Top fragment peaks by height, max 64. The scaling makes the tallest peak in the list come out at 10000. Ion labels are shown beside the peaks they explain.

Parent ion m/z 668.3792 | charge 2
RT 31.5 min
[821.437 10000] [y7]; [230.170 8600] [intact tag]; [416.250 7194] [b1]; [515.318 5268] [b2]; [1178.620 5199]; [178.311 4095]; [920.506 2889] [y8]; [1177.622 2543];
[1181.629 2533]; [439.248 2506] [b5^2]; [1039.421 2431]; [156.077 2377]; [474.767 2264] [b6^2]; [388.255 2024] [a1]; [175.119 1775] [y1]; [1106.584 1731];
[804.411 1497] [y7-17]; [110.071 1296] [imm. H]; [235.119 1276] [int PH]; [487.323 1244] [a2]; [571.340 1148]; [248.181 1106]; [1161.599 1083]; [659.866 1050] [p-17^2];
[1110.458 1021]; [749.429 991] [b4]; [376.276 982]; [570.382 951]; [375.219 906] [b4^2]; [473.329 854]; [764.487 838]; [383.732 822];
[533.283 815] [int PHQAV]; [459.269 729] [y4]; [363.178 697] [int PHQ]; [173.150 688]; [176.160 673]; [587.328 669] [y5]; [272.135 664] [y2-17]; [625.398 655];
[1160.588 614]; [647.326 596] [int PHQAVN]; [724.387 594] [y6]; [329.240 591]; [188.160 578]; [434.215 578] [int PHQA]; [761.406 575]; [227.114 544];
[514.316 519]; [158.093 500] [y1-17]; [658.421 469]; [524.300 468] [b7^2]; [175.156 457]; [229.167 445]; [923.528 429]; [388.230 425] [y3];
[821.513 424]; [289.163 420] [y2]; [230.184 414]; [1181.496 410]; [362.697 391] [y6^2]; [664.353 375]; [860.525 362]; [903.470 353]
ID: (tmt)-WVPHQAVNR, firm
Modified residues: a TMT 6/10/11-plex tag on the N-terminus | Chemical formula: C58[13C]4H95N18[15N]O14 | Monoisotopic mass: 1334.7410 Da | Precursor mass error: +2.1 ppm | Backbone bonds with an ion: 8 of 8 | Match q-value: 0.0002

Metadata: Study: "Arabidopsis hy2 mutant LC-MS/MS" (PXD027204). The sample comes from Arabidopsis thaliana. Experimental condition: strain: Col-4; material: seedlings; genotype: wild type; medium: half-strength Murashige and Skoog, 1% sucrose, agar; fraction: 5. The proteins underwent trypsin digestion. Instrument = Orbitrap Fusion Lumos; fragmentation = HCD.